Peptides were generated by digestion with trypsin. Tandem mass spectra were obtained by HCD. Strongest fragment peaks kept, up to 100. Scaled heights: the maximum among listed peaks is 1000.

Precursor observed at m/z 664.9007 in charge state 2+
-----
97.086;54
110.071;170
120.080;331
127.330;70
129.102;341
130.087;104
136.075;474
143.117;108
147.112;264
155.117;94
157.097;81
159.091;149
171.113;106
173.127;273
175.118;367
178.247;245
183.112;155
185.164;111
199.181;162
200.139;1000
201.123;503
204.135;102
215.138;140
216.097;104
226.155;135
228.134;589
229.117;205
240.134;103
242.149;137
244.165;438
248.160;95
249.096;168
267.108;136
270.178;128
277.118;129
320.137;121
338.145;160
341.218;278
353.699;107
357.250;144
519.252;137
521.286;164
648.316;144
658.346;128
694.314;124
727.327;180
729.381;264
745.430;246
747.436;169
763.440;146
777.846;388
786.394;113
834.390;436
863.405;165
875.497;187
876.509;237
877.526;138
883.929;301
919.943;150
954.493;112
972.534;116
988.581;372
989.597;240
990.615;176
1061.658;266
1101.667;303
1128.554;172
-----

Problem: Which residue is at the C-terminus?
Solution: K (lysine).

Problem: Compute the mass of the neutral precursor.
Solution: Result 1327.787 Da; calc: (m/z − 1.00728) × 2.

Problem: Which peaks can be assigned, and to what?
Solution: y1 +K at 147.11, y2 +P at 244.17, y3 +I at 357.25, y6 +YNI at 747.44, y7 +Q at 875.50, y8 +L at 988.58, y9 +L at 1101.67, b2 +NI at 228.13, b3 +L at 341.22, b6 +LQY at 745.43, y1-H2O at 129.10, y1-NH3 at 130.09, y2-H2O at 226.16, a2 at 200.14, internal LQYN at 519.25, immonium Y at 136.08

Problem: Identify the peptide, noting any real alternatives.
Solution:
- NILLQYNIIPK: 0.99

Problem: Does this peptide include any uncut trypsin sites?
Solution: It has none.

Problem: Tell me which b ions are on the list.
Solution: b2, b3 and b6.

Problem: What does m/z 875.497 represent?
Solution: Ion: y7. m/z: 875.497. Corresponds to the last 7 residues (QYNIIPK), charge 1+.

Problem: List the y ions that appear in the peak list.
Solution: y1, y2, y3, y6, y7, y8 and y9.